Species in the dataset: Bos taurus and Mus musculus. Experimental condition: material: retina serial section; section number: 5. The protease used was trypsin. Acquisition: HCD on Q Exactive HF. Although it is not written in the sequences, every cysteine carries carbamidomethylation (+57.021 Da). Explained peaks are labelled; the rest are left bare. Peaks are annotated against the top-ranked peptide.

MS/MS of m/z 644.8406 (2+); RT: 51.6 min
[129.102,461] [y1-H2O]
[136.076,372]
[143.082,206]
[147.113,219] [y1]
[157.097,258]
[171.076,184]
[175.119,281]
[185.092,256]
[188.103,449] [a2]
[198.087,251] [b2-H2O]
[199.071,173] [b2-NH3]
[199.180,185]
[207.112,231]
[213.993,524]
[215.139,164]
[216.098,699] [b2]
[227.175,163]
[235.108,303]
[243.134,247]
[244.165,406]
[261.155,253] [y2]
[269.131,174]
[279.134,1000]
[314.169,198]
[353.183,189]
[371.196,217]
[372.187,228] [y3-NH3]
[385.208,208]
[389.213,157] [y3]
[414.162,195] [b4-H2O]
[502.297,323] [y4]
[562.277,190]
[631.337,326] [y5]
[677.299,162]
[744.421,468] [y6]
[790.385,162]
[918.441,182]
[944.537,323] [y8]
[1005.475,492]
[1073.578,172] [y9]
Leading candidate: NTESIIELQNK (99%)
Precursor mass error: -0.3 ppm
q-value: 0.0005